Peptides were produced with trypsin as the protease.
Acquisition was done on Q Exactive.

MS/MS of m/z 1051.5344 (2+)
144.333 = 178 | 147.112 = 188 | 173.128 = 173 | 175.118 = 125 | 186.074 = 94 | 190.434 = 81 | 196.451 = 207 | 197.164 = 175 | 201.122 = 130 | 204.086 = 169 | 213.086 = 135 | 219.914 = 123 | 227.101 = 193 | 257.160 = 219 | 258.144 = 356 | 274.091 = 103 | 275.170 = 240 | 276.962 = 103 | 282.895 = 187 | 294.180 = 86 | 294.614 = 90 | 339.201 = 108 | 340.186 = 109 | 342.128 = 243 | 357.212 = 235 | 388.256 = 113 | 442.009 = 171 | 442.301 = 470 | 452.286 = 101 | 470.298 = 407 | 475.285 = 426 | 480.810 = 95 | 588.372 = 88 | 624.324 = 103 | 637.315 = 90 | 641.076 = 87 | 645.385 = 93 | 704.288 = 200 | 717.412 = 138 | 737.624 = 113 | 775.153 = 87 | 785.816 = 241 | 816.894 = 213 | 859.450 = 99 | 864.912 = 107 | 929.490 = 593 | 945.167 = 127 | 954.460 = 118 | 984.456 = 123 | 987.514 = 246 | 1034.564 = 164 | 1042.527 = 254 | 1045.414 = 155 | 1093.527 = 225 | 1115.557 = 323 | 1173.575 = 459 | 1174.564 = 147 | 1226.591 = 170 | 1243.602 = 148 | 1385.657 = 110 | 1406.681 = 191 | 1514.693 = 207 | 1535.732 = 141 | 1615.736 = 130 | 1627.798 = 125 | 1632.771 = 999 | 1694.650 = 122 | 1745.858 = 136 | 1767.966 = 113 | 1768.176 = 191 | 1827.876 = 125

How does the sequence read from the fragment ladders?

Precursor neutral mass is 2101.054 Da (m/z 1051.5344, charge state 2+).

y ladder, starting at 19.018 for water plus a proton, read from the C-terminus:
y1 147.112: +128.094 = K
y2 275.170: +128.058 = Q
y3 388.256: +113.086 = L/I
y4 475.285: +87.029 = S
y5 588.372: +113.087 = L/I
y6 717.412: +129.040 = E
y8 929.490: +212.078 = a gap consistent with D + P
y? 1115.557: +186.067 = a gap consistent with W, or A + D, or E + G
y? 1243.602: +128.045 = Q
y? 1406.681: +163.079 = Y
y? 1535.732: +129.051 = E
y? 1632.771: +97.039 = P
y? 1745.858: +113.087 = L/I
Gap from the last y ion to MH+: 356.20 = residues not identified by this step

The b ions, taken from the N-terminus, build up from a proton (1.007):
b? 357.212: +356.205 = residues not identified by this step
b? 470.298: +113.086 = L/I
b? 859.450: +389.152 = residues not identified by this step
b? 987.514: +128.064 = Q
b? 1173.575: +186.061 = a gap consistent with W, or A + D, or E + G
b? 1385.657: +212.082 = a gap consistent with D + P
b? 1514.693: +129.036 = E
b? 1827.876: +313.183 = residues not identified by this step
MH+ less water exceeds the last b ion by 256.17, corresponding to a mass that would fit K + K

Together the steps give [356.205]LPEYQ[186.061][212.082]ELSLQK, with each open stretch written as its mass. Mass does not tell L from I, so L stands for either.

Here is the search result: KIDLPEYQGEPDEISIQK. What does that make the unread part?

356.205: KID, 356.206 by calculation
186.061: GE, 186.064 by calculation
212.082: PD, 212.080 by calculation
Whole peptide: calculated 2101.058 Da, measured 2101.054.

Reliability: very strong
Peak assignments:
m/z 147.11: y(1)
m/z 173.13: int. IS-CO
m/z 201.12: int. IS
m/z 213.09: int. PD
m/z 227.10: int. PE
m/z 257.16: y(2)-H2O
m/z 258.14: y(2)-NH3
m/z 275.17: y(2)
m/z 339.20: b(3)-H2O
m/z 340.19: b(3)-NH3
m/z 342.13: int. EPD
m/z 357.21: b(3)
m/z 388.26: y(3)
m/z 442.30: a(4)
m/z 452.29: b(4)-H2O
m/z 470.30: b(4)
m/z 475.29: y(4)
m/z 588.37: y(5)
m/z 704.29: int. PEYQGE
m/z 717.41: y(6)
m/z 816.89: y(14)^2+
m/z 859.45: b(7)
m/z 864.91: y(15)-NH3^2+
m/z 929.49: y(8)
m/z 987.51: b(8)
m/z 1042.53: prec-H2O^2+
m/z 1115.56: y(10)
m/z 1173.58: b(10)
m/z 1226.59: y(11)-NH3
m/z 1243.60: y(11)
m/z 1385.66: b(12)
m/z 1406.68: y(12)
m/z 1514.69: b(13)
m/z 1535.73: y(13)
m/z 1615.74: y(14)-NH3
m/z 1627.80: b(14)
m/z 1632.77: y(14)
m/z 1745.86: y(15)
m/z 1827.88: b(16)